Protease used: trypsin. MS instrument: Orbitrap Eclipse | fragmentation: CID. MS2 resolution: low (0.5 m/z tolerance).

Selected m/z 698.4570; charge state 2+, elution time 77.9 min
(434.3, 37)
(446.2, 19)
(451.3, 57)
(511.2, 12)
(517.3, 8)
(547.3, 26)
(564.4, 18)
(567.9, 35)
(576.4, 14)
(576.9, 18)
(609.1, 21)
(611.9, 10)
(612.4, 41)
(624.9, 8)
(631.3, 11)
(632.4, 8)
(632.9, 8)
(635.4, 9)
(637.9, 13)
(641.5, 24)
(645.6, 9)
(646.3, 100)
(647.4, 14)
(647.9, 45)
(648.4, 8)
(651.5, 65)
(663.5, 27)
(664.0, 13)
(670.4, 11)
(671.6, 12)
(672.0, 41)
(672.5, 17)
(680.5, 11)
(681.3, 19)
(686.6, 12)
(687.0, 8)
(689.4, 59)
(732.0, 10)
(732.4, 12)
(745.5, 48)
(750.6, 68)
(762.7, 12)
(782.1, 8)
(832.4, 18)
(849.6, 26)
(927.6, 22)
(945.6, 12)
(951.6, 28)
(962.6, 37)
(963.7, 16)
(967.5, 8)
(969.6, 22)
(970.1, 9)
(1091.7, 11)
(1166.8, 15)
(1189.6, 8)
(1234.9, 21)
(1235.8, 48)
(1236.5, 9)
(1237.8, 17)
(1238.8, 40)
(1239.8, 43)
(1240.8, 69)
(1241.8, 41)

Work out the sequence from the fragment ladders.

The precursor has m/z 698.4570 and charge 2+, which gives a neutral mass of 1394.899 Da.

y ladder as read from the C-terminus, with water plus a proton (19.018) as the base:
y1 451.3: +432.3 = K(+304.21)
y2 564.4: +113.1 = L/I
y3 651.5: +87.1 = S
y4 750.6: +99.1 = V
y5 849.6: +99.0 = V
y6 962.6: +113.0 = L/I
Step from the final y ion to the whole peptide (MH+): 433.3 = E with the terminal +304.21

b ladder, starting at 1.007 for a proton, read from the N-terminus:
b1 434.3: +433.3 = E with the terminal +304.21
b2 547.3: +113.0 = L/I
b3 646.3: +99.0 = V
b4 745.5: +99.2 = V
b6 945.6: +200.1 = a gap that could be A + E, or L/I + S, or T + V
The last b ion falls 432.3 short of MH+ minus water, which corresponds to K(+304.21)

The assignment is [+304.2071]-ELVVSLK[+304.2071], and calculation gives its mass as 1394.899 Da. The ladders do not distinguish L from I.

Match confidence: near certain
Matched peaks:
451.3,y1
564.4,y2
651.5,y3
750.6,y4
849.6,y5
962.6,y6
434.3,b1
547.3,b2
646.3,b3
745.5,b4
945.6,b6
732.4,y4-H2O
927.6,b6-H2O
689.4,prec-H2O^2+
647.4,b3 M+1
963.7,y6 M+1